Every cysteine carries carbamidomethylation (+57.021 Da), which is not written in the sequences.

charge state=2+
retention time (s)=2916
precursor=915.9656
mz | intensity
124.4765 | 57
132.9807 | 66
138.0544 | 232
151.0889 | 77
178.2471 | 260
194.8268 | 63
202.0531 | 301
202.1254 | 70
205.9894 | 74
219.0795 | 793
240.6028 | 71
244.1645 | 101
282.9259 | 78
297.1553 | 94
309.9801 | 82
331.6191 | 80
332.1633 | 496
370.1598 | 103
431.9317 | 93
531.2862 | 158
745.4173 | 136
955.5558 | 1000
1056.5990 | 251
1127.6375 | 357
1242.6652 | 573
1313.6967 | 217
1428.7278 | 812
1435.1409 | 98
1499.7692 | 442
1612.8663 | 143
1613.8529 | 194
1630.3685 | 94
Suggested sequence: AM[Oxidation]IAN[Deamidated]ADATPLTLLNER [confident, 99%]
Precursor mass error: -1.5 ppm
Bonds covered: 10 of 16
Measured neutral mass: 1829.917 Da
Order not fixed by the main ion series: A1-M2, P10-L11, T12-L13, L14-R17
Peak identities:
y(4): 531.2862
y(6): 745.4173
y(8): 955.5558
y(9): 1056.5990
y(10): 1127.6375
y(11): 1242.6652
y(12): 1313.6967
y(13): 1428.7278
y(14): 1499.7692
y(15): 1612.8663
b(2): 219.0795
b(3): 332.1633

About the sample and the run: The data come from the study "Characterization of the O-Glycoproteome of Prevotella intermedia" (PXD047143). Source organism: Prevotella intermedia ATCC 25611 = DSM 20706. The sample: strain: ATCC 25611. The protein sample was treated with trypsin for digestion. Data acquired on Orbitrap Fusion Lumos.